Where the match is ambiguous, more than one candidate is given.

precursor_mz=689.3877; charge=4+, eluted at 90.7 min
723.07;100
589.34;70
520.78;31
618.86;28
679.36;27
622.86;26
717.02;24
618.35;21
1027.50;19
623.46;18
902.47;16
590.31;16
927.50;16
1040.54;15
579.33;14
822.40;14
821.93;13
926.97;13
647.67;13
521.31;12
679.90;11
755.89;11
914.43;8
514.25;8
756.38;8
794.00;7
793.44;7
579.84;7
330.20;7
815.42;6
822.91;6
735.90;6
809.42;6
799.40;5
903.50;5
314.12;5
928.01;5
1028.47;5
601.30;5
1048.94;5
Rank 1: (tmtpro)-GAGVPESPLGDLISDAQLAHAK(tmtpro)
How sure: secure, 99%
Molecular formula: C109[13C]14H202N28[15N]4O38
Error: +0.3 ppm
Protein: 5'-nucleotidase (KY5_3801c, A0A291QAT5)
Position in protein: 417-438
Species: Streptomyces formicae
Peak annotations: 330.20 (y3 2+), 579.33 (y8 2+), 622.86 (y9 2+), 679.36 (y10 2+), 735.90 (y11 2+), 793.44 (y12 2+), 822.40 (y13 2+), 927.50 (y15 2+), 647.67 (y16 3+), 723.07 (y18 3+), 589.34 (b4), 815.42 (b6), 902.47 (b7), 799.40 (b14 2+), 755.89 (b13 2+ or y19 3+), 590.31 (b4 isotope), 903.50 (b7 isotope)

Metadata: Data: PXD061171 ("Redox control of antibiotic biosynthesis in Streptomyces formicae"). The specimen is from Streptomyces formicae. The study examines how the formicamycin biosynthetic gene cluster in Streptomyces formicae is regulated by its pathway-specific regulators, including the redox-sensitive MarR-family repressor ForJ. Whole-cell proteomics compared wild type with a forJ deletion mutant grown on solid medium, using TMT16plex multiplexing with high-pH reversed-phase fractionation. Recorded for this sample: material: whole-cell biomass; medium: SFM agar; time: 5 days growth. Digested with trypsin. The instrument was Orbitrap Eclipse, and the fragmentation method was CID. The fragment scans are low resolution (about ±0.5 m/z).